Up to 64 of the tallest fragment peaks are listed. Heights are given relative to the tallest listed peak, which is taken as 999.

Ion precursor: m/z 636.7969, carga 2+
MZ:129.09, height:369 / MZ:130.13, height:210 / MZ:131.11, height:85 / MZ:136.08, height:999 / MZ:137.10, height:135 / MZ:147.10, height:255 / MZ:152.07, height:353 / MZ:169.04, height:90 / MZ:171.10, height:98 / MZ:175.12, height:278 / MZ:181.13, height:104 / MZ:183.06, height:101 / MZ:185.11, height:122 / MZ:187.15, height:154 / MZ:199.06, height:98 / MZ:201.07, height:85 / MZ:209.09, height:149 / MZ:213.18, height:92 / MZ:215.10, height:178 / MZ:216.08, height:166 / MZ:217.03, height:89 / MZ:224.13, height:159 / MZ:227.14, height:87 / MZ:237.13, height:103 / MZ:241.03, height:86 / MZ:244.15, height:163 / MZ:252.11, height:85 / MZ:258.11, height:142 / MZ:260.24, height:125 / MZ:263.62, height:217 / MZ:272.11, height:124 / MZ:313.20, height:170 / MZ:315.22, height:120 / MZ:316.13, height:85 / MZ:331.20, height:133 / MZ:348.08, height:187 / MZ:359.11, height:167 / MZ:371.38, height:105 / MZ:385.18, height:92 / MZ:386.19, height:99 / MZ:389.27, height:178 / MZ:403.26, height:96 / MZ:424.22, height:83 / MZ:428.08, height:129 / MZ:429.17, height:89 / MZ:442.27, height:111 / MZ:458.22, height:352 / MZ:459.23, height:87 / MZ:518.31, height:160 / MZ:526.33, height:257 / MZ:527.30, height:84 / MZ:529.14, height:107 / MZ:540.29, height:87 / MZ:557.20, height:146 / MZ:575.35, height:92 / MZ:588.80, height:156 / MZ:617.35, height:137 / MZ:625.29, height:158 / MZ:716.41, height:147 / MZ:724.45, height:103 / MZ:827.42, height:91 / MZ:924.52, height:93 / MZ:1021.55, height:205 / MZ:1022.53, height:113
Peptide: VDY[+79.9663]VVVDQQK
How sure: 0.99
Formula: C53H86N13O21P; Monoisotopic mass: 1271.5799 Da; Explained intensity: 24%; From protein: GRB2-associated-binding protein 1 (Gab1, Q9QYY0); Residues the ladder does not order: V1-D2
Peak annotations:
  129.09 y1-H2O
  147.10 y1
  187.15 a2
  215.10 b2
  258.11 y2-NH3
  385.18 y3-H2O
  386.19 y3-NH3
  403.26 y3
  458.22 b3
  459.23 b3 isotope
  518.31 y4
  557.20 b4
  617.35 y5
  716.41 y6

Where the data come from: The specimen is from Mus musculus. MS instrument: Orbitrap Fusion Lumos. Fragment masses are of low resolution, good to about 0.5 m/z.